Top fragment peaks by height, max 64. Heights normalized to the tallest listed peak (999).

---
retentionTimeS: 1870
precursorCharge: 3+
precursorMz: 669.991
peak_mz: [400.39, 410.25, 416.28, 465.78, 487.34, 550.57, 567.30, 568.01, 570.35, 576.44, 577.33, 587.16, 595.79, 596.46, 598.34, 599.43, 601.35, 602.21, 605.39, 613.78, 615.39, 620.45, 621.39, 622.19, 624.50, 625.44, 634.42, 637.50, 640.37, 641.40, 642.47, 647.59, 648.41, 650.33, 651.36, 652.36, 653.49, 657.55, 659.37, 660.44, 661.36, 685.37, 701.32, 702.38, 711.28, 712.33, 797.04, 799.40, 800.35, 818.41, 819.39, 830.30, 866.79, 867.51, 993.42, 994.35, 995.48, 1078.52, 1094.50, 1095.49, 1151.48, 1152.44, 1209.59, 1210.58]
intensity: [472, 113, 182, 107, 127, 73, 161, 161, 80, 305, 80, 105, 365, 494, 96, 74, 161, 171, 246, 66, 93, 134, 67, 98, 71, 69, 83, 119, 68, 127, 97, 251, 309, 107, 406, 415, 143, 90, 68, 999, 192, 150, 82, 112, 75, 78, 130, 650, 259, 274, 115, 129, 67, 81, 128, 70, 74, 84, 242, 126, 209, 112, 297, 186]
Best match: FKSPQTEPYMPSQAPGSR (prob. 99%)
Share of listed intensity explained: 49%; Protein's organism: Chlamydomonas reinhardtii; Observed mass: 2006.951 Da; Order taken from the database: F1-K2, S3-Q5, P8-Y9, P15-R18
Peak annotations: 416.28 (y_4) | 487.34 (y_5) | 615.39 (y_6) | 702.38 (y_7) | 799.40 (y_8) | 400.39 (y_8²⁺) | 465.78 (y_9²⁺) | 595.79 (y_11²⁺) | 660.44 (y_12²⁺) | 711.28 (y_13²⁺) | 866.79 (y_16²⁺) | 818.41 (b_7) | 1078.52 (b_9) | 1209.59 (b_10) | 605.39 (b_10²⁺) | 797.04 (b_14²⁺) | 598.34 (y_6-NH3) | 685.37 (y_7-NH3) | 651.36 (y_12-H2O²⁺) | 570.35 (b_5-H2O) | 800.35 (y_8+i) | 819.39 (b_7+i) | 1210.58 (b_10+i)

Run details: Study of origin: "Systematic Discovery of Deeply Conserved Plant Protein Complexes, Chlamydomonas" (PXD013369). This sample is of Chlamydomonas reinhardtii origin. Sample conditions: run type: fraction series; material: whole cells; fraction: 50. Enzymatic digestion was performed using trypsin. The technique used to fragment the peptides was CID. Fragment tolerance: 0.5 m/z.